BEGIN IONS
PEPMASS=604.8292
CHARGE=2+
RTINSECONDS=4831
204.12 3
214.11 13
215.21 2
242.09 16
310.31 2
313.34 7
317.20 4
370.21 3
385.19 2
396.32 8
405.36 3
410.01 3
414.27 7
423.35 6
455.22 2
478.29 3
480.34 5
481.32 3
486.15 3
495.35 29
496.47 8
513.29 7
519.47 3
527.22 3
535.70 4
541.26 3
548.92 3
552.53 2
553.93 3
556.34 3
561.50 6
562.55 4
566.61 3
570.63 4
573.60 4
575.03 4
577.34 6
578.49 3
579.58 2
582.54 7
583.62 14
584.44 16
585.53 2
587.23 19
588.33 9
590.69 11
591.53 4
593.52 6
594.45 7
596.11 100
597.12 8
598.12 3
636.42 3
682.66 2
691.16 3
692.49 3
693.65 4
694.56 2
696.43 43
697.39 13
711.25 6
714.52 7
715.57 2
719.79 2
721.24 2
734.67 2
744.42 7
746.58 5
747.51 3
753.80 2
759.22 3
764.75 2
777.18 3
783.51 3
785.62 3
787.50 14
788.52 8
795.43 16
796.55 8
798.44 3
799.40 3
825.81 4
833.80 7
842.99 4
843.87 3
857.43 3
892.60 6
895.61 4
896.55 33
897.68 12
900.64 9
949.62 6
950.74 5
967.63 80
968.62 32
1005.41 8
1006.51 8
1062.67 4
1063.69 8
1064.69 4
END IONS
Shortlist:
- (cam)-ALATVSEYLGK - leaning
Peak identities:
| m/z | ion |
|---|---|
| 596.11 | precursor-H2O^2 |
| 967.63 | y9 |
| 696.43 | y6 |
| 896.55 | y8 |
| 968.62 | y9+i |
| 495.35 | b5-H2O |
| 795.43 | y7 |
| 242.09 | b2 |
| 697.39 | y6+i |
| 214.11 | a2 |
| 897.68 | y8+i |
| 496.47 | b5-H2O+i |
| 1063.69 | y10-NH3 |
| 796.55 | y7+i |
| 396.32 | b4-H2O |
| 313.34 | b3 |
| 414.27 | b4 |
| 513.29 | b5 |
| 949.62 | y9-H2O |
| 892.60 | b8 |
| 480.34 | y4 |
| 317.20 | y3 |
| 1064.69 | y10-NH3+i |
| 204.12 | y2 |

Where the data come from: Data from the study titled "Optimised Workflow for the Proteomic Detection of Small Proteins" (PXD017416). Derived from Bacillus subtilis subsp. subtilis str. 168. The sample: strain: 168 trp+; material: cells; extract: Lys-C digest; method: LTQ Orbitrap Elite, CID. These are CID spectra. Fragment masses are of low resolution, good to about 0.5 m/z.